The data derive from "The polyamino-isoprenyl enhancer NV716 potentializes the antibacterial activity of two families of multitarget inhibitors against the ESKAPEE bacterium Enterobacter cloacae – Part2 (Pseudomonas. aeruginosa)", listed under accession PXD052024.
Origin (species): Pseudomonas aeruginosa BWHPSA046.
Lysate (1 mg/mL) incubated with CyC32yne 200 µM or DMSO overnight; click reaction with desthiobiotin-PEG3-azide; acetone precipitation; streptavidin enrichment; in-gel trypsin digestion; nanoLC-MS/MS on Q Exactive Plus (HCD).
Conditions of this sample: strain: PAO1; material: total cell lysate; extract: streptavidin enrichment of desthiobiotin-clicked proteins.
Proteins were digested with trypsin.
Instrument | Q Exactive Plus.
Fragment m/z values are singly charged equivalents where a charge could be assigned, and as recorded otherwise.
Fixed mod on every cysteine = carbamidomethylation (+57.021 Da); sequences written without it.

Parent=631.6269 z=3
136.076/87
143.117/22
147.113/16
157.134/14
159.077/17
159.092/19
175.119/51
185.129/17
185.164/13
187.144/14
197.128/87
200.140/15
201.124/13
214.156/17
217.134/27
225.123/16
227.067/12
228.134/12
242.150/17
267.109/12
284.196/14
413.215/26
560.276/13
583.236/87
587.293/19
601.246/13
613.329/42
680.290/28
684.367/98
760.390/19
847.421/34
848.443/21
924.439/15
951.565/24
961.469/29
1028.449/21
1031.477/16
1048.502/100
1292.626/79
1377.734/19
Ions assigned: 136.08 imm. Y, 147.11 y1, 159.08 internal AS, 201.12 internal SL, 214.16 a2, 225.12 b2-NH3, 242.15 b2, 267.11 internal HE, 413.22 y3, 583.24 b5-H2O, 601.25 b5, 613.33 y5, 680.29 b6-H2O, 684.37 y6, 847.42 y7, 961.47 y8, 1031.48 y9-NH3, 1048.50 y9, 1292.63 y11
Possible identities:
1. QLEDDPFSNYASLHEK 99%
Calculated mass: 1891.8588 Da | Explained intensity: 61% | Bond coverage: 9 of 15 | Precursor neutral mass: 1891.859 Da